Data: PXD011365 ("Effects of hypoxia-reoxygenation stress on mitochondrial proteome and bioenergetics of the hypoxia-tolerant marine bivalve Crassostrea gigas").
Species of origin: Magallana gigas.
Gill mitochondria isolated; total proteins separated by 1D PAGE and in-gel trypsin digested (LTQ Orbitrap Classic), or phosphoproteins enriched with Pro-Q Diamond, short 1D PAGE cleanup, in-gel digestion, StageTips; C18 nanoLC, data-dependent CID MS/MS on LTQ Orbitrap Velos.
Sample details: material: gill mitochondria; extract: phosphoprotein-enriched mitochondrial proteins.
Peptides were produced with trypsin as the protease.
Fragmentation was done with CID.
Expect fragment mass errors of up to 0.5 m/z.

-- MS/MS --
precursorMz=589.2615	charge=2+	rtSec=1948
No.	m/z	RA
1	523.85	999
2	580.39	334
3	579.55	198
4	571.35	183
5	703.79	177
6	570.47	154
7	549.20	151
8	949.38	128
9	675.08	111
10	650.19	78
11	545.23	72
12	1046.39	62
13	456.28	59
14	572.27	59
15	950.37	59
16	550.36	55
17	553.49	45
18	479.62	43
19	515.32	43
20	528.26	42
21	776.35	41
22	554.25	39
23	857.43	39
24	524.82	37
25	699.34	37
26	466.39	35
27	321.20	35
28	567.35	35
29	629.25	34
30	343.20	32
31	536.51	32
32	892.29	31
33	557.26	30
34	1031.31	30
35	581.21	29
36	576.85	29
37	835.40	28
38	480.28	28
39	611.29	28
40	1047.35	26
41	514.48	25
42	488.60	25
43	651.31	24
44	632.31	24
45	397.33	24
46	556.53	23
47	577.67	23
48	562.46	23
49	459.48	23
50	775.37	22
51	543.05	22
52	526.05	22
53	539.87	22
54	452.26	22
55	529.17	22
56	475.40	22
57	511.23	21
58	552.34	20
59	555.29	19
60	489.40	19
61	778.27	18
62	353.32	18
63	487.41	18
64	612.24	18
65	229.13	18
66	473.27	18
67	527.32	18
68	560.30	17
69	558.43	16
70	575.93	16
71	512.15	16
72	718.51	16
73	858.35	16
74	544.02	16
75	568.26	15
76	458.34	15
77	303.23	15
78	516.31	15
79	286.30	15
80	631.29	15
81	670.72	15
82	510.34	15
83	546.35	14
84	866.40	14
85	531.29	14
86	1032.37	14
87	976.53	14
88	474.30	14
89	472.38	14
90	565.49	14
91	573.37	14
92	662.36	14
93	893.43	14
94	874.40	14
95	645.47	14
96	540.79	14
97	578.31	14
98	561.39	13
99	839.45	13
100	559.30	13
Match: MPGGGQTPMC(pam)K
Reliability: 0.90
Formula: C47H80N14O15S3 | Error: -0.4 ppm | Bonds covered: 9 of 10 | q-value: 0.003 | Precursor neutral mass: 1176.508 Da
Marked peaks: y2 321.20, y3 452.26, y4 549.20, y5 650.19, y7 835.40, y8 892.29, y9 949.38, y10 1046.39, y10 2+ 523.85, b4 343.20, b6 528.26, b7 629.25, b9 857.43, b10 1031.31, y5-H2O 632.31, b6-NH3 511.23, b7-H2O 611.29, precursor-H2O 2+ 580.39, y4 13C 550.36, y5 13C 651.31, b9 13C 858.35, y8 13C 893.43, y9 13C 950.37, b10 13C 1032.37, y10 13C 1047.35